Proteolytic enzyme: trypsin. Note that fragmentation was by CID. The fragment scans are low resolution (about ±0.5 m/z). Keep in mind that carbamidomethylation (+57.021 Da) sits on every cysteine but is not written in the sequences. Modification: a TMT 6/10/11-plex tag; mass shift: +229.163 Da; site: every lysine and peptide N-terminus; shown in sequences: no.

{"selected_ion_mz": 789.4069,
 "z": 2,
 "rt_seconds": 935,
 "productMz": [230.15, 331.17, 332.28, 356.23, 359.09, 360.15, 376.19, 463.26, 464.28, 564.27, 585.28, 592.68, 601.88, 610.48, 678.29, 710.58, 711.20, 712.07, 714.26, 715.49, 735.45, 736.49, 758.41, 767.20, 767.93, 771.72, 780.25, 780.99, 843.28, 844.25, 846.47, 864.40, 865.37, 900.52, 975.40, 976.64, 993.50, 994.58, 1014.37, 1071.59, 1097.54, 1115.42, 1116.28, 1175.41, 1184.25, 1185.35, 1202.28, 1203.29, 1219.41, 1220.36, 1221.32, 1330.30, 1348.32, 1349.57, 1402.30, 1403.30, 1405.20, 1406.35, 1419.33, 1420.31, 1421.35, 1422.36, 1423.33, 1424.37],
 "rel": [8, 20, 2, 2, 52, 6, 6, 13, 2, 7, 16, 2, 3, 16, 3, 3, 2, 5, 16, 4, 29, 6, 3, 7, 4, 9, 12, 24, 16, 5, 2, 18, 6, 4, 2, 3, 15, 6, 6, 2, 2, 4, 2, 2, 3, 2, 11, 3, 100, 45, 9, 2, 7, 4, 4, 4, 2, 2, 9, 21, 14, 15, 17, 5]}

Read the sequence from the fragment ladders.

A precursor at m/z 789.4069 with charge 2+ means a neutral mass of 1576.799 Da.

From the C-terminus, the y series, with water plus one proton (19.018) as its origin:
y1 376.19: +357.17 = K(+229.16)
y2 463.26: +87.07 = S
y3 564.27: +101.01 = T
y4 678.29: +114.02 = N
y5 735.45: +57.16 = G
y6 864.40: +128.95 = E
y7 993.50: +129.10 = E
y9 1219.41: +225.91 = perhaps E + P, or L/I + L/I (order unknown)
Whole peptide (MH+) minus the last y ion: 358.40 = E with the terminal +229.16

Here is the b series, read from the N-terminus and starting from a proton (1.007):
b1 359.09: +358.08 = E with the terminal +229.16
b3 585.28: +226.19 = perhaps E + P, or L/I + L/I (order unknown)
b4 714.26: +128.98 = E
b5 843.28: +129.02 = E
b6 900.52: +57.24 = G
b7 1014.37: +113.85 = N
b8 1115.42: +101.05 = T
b9 1202.28: +86.86 = S
From the final b ion to the full peptide (MH+, water subtracted): 357.52 = K(+229.16)

What the steps support is E[gap 226.19]EEGNTSK; they leave the rest open.

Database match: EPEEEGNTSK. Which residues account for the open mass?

226.19: PE, 226.095 by calculation
Peptide mass: 1576.799 Da (calculated).

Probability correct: 0.99
Assigned peaks: 1219.41 = y9, 359.09 = b1, 1220.36 = y9 isotope, 735.45 = y5, 331.17 = a1, 864.40 = y6, 585.28 = b3, 843.28 = b5, 610.48 = y9^2+, 714.26 = b4, 993.50 = y7, 463.26 = y2, 780.25 = p-H2O^2+, 1202.28 = b9, 564.27 = y3, 376.19 = y1, 1014.37 = b7, 865.37 = y6 isotope, 994.58 = y7 isotope, 736.49 = y5 isotope, 360.15 = b1 isotope, 844.25 = b5 isotope, 900.52 = b6, 1115.42 = b8, 678.29 = y4, 1203.29 = b9 isotope, 975.40 = y7-H2O, 1097.54 = b8-H2O, 846.47 = y6-H2O, 464.28 = y2 isotope, 1116.28 = b8 isotope